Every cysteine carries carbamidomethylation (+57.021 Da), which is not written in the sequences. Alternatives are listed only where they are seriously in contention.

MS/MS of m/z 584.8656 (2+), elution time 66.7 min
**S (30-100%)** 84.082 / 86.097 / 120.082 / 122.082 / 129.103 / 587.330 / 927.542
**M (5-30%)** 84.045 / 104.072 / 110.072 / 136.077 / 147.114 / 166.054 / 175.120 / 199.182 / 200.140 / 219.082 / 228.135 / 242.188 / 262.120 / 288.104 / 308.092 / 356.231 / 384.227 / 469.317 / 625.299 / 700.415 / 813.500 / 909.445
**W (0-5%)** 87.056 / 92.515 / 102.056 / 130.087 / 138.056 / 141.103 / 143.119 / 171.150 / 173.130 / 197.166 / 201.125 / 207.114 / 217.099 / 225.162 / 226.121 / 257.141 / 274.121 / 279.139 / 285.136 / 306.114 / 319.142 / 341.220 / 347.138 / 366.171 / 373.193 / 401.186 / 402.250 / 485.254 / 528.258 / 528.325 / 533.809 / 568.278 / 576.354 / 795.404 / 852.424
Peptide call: LKNLLGQVQR
Match confidence: firm, 99%
Elemental formula: C51H93N17O14; Theoretical neutral mass: 1167.7088 Da; Mass error: +6.7 ppm; Intensity explained: 35%; Backbone bonds with an ion: 7 of 9; Residues the ladder does not order: G6-Q7, V8-Q9
Identified fragments: imm Q-NH3 at 84.045; imm K-NH3 at 84.082; imm L/I at 86.097; imm N at 87.056; y1 at 175.120; b2-NH3 at 225.162; b2 at 242.188; int. NLL at 341.220; b3 at 356.231; y3 at 402.250; b4 at 469.317; y9++ at 528.325; p-NH3++ at 576.354; y5 at 587.330; y6 at 700.415; y7 at 813.500; y8 at 927.542

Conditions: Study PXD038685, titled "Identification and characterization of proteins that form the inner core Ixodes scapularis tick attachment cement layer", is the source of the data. Species in the dataset: Ixodes scapularis and Oryctolagus cuniculus. The proteins had been digested by trypsin. Data acquired on Q Exactive HF.